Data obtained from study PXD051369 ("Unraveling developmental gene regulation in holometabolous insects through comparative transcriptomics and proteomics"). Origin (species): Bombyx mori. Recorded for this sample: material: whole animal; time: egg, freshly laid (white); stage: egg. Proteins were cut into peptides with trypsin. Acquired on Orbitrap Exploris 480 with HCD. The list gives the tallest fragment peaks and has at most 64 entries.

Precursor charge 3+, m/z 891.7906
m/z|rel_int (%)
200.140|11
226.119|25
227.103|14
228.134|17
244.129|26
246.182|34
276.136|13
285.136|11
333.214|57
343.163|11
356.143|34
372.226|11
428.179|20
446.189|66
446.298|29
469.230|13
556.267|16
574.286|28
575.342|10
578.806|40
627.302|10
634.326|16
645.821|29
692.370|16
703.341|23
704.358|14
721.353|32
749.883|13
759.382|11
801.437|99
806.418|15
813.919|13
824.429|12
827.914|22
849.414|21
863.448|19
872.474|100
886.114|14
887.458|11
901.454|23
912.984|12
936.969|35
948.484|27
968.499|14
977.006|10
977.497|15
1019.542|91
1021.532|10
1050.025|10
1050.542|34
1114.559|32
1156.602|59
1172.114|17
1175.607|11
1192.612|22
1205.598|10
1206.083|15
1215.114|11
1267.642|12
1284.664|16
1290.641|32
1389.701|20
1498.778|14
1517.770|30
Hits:
  SDKDKFQVNLDVQHFAPEEISVK (very high, 99%)
Modifications: none | Chemical formula: C119H185N31O39 | Mass error: +2.0 ppm | Explained intensity: 86% | Backbone bonds with an ion: 18 of 22 | Source protein: Heat shock protein hsp 19.9 (Hsp19.9, Q5R1P7) | Measured neutral mass: 2672.350 Da | Stretches of unproven order: S1-K3, P17-E18, V22-K23
Labelled peaks:
* 200.14 = int. QV-CO
* 227.10 = int. PE
* 228.13 = int. QV
* 244.13 = int. DK
* 246.18 = y2
* 276.14 = int. FQ
* 285.14 = int. HF
* 333.21 = y3
* 343.16 = int. NLD
* 372.23 = int. KDK
* 428.18 = b4-H2O
* 446.19 = b4
* 446.30 = y4
* 469.23 = int. PEEI
* 556.27 = b5-H2O
* 574.29 = b5
* 575.34 = y5
* 578.81 = y10++
* 634.33 = y11-NH3++
* 645.82 = b11++
* 692.37 = y12++
* 703.34 = b6-H2O
* 721.35 = b6
* 749.88 = y13++
* 759.38 = b13++
* 801.44 = y7
* 806.42 = y14++
* 827.91 = b14++
* 849.41 = b7
* 863.45 = y15++
* 872.47 = y8
* 886.11 = parent-NH3+++
* 901.45 = b15++
* 912.98 = y16++
* 936.97 = b16++
* 948.48 = b8
* 968.50 = y17-NH3++
* 977.01 = y17++
* 1019.54 = y9
* 1050.03 = b18++
* 1050.54 = y18++
* 1156.60 = y10
* 1172.11 = y20++
* 1175.61 = b10
* 1205.60 = b21-H2O++
* 1206.08 = b21-NH3++
* 1267.64 = y11-NH3
* 1284.66 = y11
* 1290.64 = b11
* 1389.70 = b12
* 1517.77 = b13